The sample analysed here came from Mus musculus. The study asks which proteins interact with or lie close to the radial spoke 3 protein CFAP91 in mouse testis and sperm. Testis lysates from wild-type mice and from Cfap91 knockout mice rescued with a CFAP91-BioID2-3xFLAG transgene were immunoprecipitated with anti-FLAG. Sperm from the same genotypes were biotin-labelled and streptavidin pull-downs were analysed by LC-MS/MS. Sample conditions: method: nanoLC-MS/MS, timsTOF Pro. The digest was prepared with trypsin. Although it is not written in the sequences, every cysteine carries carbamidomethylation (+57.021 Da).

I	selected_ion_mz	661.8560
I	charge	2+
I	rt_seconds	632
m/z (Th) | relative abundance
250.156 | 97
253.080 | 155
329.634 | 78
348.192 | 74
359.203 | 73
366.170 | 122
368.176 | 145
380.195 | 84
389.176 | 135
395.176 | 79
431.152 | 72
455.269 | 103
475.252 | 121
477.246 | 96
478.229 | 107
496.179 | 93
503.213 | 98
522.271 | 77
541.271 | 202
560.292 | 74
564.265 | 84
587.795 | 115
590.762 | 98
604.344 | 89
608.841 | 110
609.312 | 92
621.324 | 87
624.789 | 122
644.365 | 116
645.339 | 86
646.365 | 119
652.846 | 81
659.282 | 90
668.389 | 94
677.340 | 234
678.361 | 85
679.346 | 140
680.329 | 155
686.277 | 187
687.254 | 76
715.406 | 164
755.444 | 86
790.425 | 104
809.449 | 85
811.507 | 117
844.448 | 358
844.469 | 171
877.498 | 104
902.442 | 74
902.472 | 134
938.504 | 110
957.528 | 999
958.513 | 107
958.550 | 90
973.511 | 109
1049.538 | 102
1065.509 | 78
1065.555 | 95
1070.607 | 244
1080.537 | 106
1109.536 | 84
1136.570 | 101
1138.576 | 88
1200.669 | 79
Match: DHIIEALQEVR (confident, 99%)
Modifications: none
Mass error: -1.2 ppm
Share of listed intensity explained: 31%
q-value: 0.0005
Source protein: RNA-binding protein 44 (Rbm44, Q3V089)
Position in protein: 974-984
Order not shown by the fragments: L7-E9, V10-R11
Explained peaks: 644.365 [y5], 715.406 [y6], 844.448 [y7], 957.528 [y8], 1070.607 [y9], 604.344 [y10^2+], 366.170 [b3], 679.346 [b6], 1049.538 [b9], 902.472 [b8-18], 652.846 [precursor-18^2+]